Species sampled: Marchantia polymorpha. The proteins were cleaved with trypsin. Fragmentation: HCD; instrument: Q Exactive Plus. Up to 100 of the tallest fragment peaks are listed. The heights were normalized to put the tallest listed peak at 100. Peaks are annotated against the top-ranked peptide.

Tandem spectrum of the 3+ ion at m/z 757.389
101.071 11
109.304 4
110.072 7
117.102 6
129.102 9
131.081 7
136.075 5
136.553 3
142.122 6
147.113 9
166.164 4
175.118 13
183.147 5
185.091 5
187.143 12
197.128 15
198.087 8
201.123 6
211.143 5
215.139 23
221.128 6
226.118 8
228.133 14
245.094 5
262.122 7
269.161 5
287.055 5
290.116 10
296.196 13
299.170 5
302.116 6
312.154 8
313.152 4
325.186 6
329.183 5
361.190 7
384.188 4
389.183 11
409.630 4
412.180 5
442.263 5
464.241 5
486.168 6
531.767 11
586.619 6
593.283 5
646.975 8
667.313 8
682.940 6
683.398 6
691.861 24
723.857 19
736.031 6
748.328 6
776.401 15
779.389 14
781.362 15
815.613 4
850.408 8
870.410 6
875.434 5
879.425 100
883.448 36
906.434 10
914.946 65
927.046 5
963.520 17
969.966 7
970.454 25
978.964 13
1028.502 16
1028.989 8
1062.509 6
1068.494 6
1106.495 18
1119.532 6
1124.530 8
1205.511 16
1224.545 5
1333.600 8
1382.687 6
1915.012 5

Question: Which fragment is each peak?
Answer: 175.118 -> y1 +R, 464.241 -> y4 +TST, 593.283 -> y5 +E, 779.389 -> y7 +SV, 1205.511 -> y10 +EC(+57.02)H, 1333.600 -> y11 +K, 667.313 -> y11^2+, 723.857 -> y12^2+ +I, 781.362 -> y13^2+ +D, 879.425 -> y15^2+ +PV, 914.946 -> y16^2+ +A, 978.964 -> y17^2+ +Q, 1028.502 -> y18^2+ +V, 215.139 -> b2 +LT, 442.263 -> b4 +VQ, 870.410 -> y15-H2O^2+, 906.434 -> y16-NH3^2+, 969.966 -> y17-H2O^2+, 970.454 -> y17-NH3^2+, 197.128 -> b2-H2O, 296.196 -> b3-H2O, 187.143 -> a2, 201.123 -> int TV, 228.133 -> int VQ, 299.170 -> int VQA, 312.154 -> int PVD, 101.071 -> imm(Q), 110.072 -> imm(H)

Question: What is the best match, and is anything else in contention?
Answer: LTVQAPVDIKEC(+57.02)HSVETSTR, very high, 99%